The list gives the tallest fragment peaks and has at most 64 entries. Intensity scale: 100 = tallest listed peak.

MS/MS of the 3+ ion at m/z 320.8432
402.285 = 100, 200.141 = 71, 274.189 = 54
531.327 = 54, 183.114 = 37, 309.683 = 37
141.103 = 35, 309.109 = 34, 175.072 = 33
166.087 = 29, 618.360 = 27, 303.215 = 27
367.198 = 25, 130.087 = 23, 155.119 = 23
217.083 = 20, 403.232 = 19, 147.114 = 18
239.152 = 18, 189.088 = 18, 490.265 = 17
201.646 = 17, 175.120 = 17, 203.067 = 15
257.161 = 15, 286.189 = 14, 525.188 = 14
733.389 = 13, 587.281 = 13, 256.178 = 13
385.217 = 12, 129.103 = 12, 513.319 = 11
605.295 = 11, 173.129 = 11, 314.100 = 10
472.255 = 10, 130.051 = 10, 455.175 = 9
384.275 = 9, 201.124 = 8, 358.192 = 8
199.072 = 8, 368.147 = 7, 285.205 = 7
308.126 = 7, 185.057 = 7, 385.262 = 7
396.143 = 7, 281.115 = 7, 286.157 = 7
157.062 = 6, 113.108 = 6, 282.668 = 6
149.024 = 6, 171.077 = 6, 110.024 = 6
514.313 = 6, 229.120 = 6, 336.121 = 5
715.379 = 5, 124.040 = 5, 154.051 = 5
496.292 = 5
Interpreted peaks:
  129.103 y1-H2O
  130.087 y1-NH3
  147.114 y1
  175.072 int. DS-CO
  185.057 int. DS-H2O
  189.088 int. SE-CO
  199.072 int. SE-H2O
  200.141 a2
  201.124 int. ID-CO
  201.646 y3++
  203.067 int. DS
  217.083 int. SE
  229.120 int. ID
  256.178 int. VR
  257.161 y4-H2O++
  285.205 y2-H2O
  286.189 y2-NH3
  303.215 y2
  309.683 y5++
  358.192 y6-H2O++
  367.198 y6++
  384.275 y3-H2O
  385.262 y3-NH3
  402.285 y3
  472.255 int. SEVR
  513.319 y4-H2O
  531.327 y4
  618.360 y5
  715.379 y6-H2O
  733.389 y6
Rank 1: NIDSEVRK (99%)
Error: +4.3 ppm | Intensity explained: 58% | Bond coverage: 6 of 7

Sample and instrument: The sample under study is from Homo sapiens. The proteins had been digested by trypsin. Tandem mass spectra were obtained by HCD.